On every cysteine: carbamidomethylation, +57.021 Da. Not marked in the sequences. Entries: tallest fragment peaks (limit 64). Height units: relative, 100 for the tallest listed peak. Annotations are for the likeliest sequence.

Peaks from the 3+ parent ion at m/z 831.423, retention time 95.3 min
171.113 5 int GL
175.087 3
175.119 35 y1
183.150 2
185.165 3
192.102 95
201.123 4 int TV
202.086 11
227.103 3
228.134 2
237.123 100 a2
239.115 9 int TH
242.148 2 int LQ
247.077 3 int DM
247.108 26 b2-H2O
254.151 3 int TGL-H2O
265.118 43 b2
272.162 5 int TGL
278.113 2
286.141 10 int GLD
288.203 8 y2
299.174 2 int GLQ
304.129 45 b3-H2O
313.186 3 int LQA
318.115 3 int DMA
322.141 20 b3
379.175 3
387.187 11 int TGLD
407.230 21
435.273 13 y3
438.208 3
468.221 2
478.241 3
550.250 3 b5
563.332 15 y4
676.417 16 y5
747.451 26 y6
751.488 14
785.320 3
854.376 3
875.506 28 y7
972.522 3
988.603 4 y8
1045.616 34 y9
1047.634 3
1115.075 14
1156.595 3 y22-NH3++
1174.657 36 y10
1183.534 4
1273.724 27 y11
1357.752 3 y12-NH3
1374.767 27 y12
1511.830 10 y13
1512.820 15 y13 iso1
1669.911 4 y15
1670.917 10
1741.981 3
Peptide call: YTGLDMAAGTHTVEGLQALQFLR, confident
Elemental formula: C110H174N30O34S | Backbone bonds with an ion: 17 of 22 | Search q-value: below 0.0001 | Measured neutral mass: 2491.247 Da | Order not shown by the fragments: Y1-T2, L4-D5, M6-A8, G9-T10

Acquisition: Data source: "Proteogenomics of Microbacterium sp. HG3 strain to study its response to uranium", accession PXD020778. Sampled organism(s): Microbacterium sp. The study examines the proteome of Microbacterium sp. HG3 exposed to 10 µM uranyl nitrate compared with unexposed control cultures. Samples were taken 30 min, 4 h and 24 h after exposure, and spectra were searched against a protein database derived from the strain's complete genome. Conditions of this sample: strain: HG3. Protease: trypsin. MS instrument: Q Exactive HF.